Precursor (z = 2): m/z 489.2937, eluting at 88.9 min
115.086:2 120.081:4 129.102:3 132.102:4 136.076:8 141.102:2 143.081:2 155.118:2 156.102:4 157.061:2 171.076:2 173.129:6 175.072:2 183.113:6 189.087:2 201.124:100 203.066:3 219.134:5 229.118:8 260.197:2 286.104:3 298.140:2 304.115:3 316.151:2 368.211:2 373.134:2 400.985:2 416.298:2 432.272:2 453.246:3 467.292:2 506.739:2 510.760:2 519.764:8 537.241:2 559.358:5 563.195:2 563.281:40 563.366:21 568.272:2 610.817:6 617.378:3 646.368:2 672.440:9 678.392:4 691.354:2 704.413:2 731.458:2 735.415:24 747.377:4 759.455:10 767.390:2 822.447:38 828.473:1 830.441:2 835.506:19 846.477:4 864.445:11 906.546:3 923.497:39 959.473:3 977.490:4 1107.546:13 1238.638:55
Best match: AAYLRALSL [99%]
Calculated mass: 976.5706 Da
Mass error: +2.3 ppm
Share of listed intensity explained: 33%
Cleavages seen: 7 of 8
Protein match: UDP-N-acetylglucosamine--peptide N-acetylglucosaminyltransferase 110 kDa subunit (OGT, O15294)
Organism: Homo sapiens
Observed mass: 976.573 Da
Fragment annotation:
115.086 2 a(2)+
120.081 4 none
129.102 3 none
132.102 4 y(1)+
136.076 8 imm Y
141.102 2 none
143.081 2 b(2)+
155.118 2 none
156.102 4 none
157.061 2 none
171.076 2 none
173.129 6 none
175.072 2 none
183.113 6 none
189.087 2 none
201.124 100 y(2)-H2O+
203.066 3 none
219.134 5 y(2)+
229.118 8 none
260.197 2 none
286.104 3 none
298.140 2 none
304.115 3 none
316.151 2 none
368.211 2 none
373.134 2 none
400.985 2 none
416.298 2 none
432.272 2 none
453.246 3 none
467.292 2 none
506.739 2 none
510.760 2 none
519.764 8 none
537.241 2 none
559.358 5 y(5)+
563.195 2 none
563.281 40 none
563.366 21 none
568.272 2 none
610.817 6 none
617.378 3 none
646.368 2 b(6)+
672.440 9 y(6)+
678.392 4 none
691.354 2 none
704.413 2 none
731.458 2 a(7)+
735.415 24 none
747.377 4 none
759.455 10 b(7)+
767.390 2 none
822.447 38 none
828.473 1 b(8)-H2O+
830.441 2 none
835.506 19 y(7)+
846.477 4 b(8)+
864.445 11 none
906.546 3 y(8)+
923.497 39 none
959.473 3 none
977.490 4 none
1107.546 13 none
1238.638 55 none

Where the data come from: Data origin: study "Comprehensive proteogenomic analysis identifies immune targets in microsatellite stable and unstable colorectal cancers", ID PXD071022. The sample was obtained from Homo sapiens. Prep note: protease digestion skipped. Acquired on Orbitrap Ascend.